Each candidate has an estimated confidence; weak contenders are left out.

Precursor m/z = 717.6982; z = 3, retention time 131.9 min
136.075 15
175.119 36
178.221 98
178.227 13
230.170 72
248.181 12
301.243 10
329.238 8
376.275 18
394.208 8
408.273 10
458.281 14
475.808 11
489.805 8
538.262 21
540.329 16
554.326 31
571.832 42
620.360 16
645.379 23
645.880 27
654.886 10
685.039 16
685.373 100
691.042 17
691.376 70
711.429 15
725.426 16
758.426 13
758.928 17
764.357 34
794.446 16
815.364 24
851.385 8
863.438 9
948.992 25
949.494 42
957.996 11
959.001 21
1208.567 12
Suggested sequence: (tmt)-VEK(tmt)YEIS(ph)PEAYER
Confidence: 99%
Mass error: +1.2 ppm; Matched intensity: 36%; Backbone bonds with an ion: 8 of 12; Measured neutral mass: 2150.073 Da; Order taken from the database: I6-S7, P8-E9, A10-E12
Peak assignments:
136.075: Y immonium
175.119: y1
230.170: cleaved tag
301.243: a1
329.238: b1
408.273: b3^2+
458.281: b2
489.805: b4^2+
538.262: y4
554.326: b5^2+
645.379: b7-H3PO4^2+
645.880: b7-H3PO4^2+ 13C
685.039: p-H3PO4^3+
758.426: b9-H3PO4^2+
758.928: b9-H3PO4^2+ 13C
764.357: y6

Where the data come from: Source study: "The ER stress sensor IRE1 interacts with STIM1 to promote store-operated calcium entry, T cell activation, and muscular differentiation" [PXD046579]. The sample material stems from Mus musculus. Protease: trypsin. Instrument used: Orbitrap Fusion Lumos. Fragmentation used: HCD.